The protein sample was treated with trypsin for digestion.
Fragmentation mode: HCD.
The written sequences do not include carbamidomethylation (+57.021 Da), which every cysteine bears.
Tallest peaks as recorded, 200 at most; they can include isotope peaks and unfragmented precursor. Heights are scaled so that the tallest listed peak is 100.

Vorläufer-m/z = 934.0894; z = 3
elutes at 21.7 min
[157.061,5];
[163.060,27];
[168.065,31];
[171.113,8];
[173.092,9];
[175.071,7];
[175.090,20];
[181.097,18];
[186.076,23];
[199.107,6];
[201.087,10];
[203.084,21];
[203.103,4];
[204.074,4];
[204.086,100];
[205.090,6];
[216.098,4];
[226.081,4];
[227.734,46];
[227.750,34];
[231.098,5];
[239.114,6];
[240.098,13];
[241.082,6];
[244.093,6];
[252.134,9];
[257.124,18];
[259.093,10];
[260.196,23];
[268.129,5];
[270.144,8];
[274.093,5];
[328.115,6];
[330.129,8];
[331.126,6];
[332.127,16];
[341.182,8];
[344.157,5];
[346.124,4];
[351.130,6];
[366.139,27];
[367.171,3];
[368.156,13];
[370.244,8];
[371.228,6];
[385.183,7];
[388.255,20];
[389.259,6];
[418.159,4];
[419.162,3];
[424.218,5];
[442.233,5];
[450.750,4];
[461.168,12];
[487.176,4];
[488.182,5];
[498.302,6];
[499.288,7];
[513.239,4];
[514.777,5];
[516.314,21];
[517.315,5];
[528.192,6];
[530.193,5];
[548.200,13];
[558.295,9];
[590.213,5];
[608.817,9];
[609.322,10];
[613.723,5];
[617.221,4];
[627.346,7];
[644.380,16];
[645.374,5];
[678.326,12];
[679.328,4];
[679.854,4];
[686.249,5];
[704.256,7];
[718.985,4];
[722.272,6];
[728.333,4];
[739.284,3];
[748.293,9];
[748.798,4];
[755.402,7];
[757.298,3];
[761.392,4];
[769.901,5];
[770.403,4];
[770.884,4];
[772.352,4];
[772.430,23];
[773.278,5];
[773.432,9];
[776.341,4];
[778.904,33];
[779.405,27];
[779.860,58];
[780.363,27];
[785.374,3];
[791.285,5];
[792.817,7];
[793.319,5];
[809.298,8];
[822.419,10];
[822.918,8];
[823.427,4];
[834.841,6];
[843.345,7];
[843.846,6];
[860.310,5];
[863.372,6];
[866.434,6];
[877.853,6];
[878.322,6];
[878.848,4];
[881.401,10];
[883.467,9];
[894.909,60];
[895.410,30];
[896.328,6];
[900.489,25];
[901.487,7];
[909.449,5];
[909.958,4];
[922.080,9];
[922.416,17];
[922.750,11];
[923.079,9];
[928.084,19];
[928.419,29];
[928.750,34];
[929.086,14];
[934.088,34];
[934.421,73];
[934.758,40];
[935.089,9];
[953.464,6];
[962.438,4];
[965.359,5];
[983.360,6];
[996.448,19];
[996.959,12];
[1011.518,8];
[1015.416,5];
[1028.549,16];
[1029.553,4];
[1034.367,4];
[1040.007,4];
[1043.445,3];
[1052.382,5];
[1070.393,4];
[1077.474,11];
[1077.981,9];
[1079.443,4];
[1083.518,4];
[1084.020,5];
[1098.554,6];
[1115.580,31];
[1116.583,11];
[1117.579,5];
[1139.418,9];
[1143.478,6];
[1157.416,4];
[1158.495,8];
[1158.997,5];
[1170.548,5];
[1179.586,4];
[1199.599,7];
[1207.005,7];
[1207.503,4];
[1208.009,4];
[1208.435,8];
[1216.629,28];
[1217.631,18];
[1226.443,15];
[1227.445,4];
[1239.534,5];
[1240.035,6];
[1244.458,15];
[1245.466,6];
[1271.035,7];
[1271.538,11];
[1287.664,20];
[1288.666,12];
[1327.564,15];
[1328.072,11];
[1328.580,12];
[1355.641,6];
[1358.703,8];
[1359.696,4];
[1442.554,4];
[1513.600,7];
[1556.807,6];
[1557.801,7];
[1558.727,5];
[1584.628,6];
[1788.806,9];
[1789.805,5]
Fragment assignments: 260.196 y2 +LK; 388.255 y3 +Q; 516.314 y4 +Q; 772.430 y6 +QQ; 900.489 y7 +Q; 450.750 y7++; 1028.549 y8 +Q; 514.777 y8++; 1115.580 y9 +S; 558.295 y9++; 1216.629 y10 +T; 608.817 y10++; 1287.664 y11 +A; 1358.703 y12 +A; 679.854 y12++; 1556.807 y14 +PT; 778.904 y14++; 822.419 y15++ +S; 909.449 y17++ +SS; 1040.007 y20++ +SSS; 1083.518 y21++ +S; 1170.548 y23++ +SS; 203.084 b2 +MA; 332.127 b3 +E; 461.168 b4 +E; 548.200 b5 +S; 722.272 b7 +SS; 809.298 b8 +S; 896.328 b9 +S; 983.360 b10 +S; 1070.393 b11 +S; 1157.416 b12 +S; 1244.458 b13 +S; 1442.554 b15 +PT; 1513.600 b16 +A; 1584.628 b17 +A; 370.244 y3-H2O; 371.228 y3-NH3; 498.302 y4-H2O; 499.288 y4-NH3; 627.346 y5-NH3; 755.402 y6-NH3; 883.467 y7-NH3; 442.233 y7-NH3++; 1011.518 y8-NH3; 1098.554 y9-NH3; 1199.599 y10-NH3; 769.901 y14-H2O++; 530.193 b5-H2O; 617.221 b6-H2O; 704.256 b7-H2O; 791.285 b8-H2O; 878.322 b9-H2O; 965.359 b10-H2O; 1052.382 b11-H2O; 1139.418 b12-H2O; 1226.443 b13-H2O; 175.090 a2; 928.084 precursor-H2O+++; 934.088 precursor+++; 157.061 internal-SS-H2O; 171.113 internal-PT-CO; 173.092 internal-TA; 175.071 internal-SS; 181.097 internal-PT-H2O; 199.107 internal-PT; 201.087 internal-AE; 216.098 internal-SQ; 231.098 internal-EE-CO; 241.082 internal-EE-H2O; 252.134 internal-PTA-H2O; 257.124 internal-QQ; 259.093 internal-EE; 270.144 internal-PTA; 328.115 internal-EES-H2O; 330.129 internal-AEE; 341.182 internal-PTAA; 344.157 internal-SQQ; 346.124 internal-EES; 385.183 internal-QQQ; 513.239 internal-QQQQ; 389.259 y3 M+1; 517.315 y4 M+1; 609.322 y10++ M+1; 770.403 y14-H2O++ M+1; 773.432 y6 M+1; 779.405 y14++ M+1; 822.918 y15++ M+1; 823.427 y15++ M+2; 901.487 y7 M+1; 909.958 y17++ M+1; 928.419 precursor-H2O+++ M+1; 928.750 precursor-H2O+++ M+2; 929.086 precursor-H2O+++ M+3; 934.421 precursor+++ M+1; 934.758 precursor+++ M+2; 935.089 precursor+++ M+3; 1029.553 y8 M+1; 1084.020 y21++ M+1; 1116.583 y9 M+1; 1117.579 y9 M+2; 1217.631 y10 M+1; 1227.445 b13-H2O M+1; 1245.466 b13 M+1; 1288.666 y11 M+1; 1359.696 y12 M+1; 1557.801 y14 M+1
Possible sequences:
  MAEESSSSSSSSSPTAATSQQQQQQLK, probability 99%
Modifications: none
Elemental formula: C109H182N34O50S
Monoisotopic mass: 2799.2465 Da
Explained intensity: 54%
Precursor neutral mass: 2799.246 Da